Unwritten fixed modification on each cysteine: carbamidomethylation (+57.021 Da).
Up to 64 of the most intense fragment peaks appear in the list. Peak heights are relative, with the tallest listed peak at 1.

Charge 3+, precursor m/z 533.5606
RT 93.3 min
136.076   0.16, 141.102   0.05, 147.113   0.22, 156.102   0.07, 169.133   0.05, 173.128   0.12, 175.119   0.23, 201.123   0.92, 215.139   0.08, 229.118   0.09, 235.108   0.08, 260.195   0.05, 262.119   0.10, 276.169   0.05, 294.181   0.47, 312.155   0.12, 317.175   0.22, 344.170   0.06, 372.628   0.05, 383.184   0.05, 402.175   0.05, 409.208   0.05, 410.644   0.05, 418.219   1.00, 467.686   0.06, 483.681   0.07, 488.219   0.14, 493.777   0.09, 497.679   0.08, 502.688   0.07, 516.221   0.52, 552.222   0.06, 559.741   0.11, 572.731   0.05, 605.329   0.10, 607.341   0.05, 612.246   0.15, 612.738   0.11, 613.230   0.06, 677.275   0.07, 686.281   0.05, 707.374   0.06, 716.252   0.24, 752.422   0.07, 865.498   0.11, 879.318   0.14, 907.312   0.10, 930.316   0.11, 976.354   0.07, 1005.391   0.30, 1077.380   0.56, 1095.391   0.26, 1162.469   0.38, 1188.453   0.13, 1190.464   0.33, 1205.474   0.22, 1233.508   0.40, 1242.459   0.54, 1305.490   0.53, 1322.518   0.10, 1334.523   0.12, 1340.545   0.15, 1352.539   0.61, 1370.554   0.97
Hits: {"DIFSNEYSPVDFK and a calcium ion in place of two protons (+37.947 Da), position not fixed by the fragments": "90%"}
Precursor neutral mass: 1597.660 Da
Fragment annotation: {"136.076": "imm(Y)", "147.113": "y1", "201.123": "a2", "229.118": "b2", "235.108": "int(FS)", "276.169": "y2-H2O", "294.181": "y2", "312.155": "int(PVD)", "409.208": "y3", "605.329": "y5", "612.246": "y10^2", "677.275": "y11-NH3^2", "879.318": "a7", "907.312": "b7", "1005.391": "y8-NH3", "1162.469": "a10", "1190.464": "b10", "1205.474": "y10-H2O", "1305.490": "b11", "1352.539": "y11-H2O", "1370.554": "y11"}

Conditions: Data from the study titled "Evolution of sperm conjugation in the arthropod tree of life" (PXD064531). The study traces how sperm conjugation evolved across arthropods and uses comparative proteomics of spermatostyles (sperm conjugate structures) from true bugs to test for molecular convergence with beetles. Spermatostyles pooled from several males were prepared in two replicate samples per species, each split into four gel slices. Recorded for this sample: organism: Cuerna striata; material: spermatostyles (pooled from several males); extract: SDS-PAGE gel slice, in-gel tryptic digest; fraction: gel slice 2. For digestion, trypsin was used. Instrument = Orbitrap Fusion Lumos.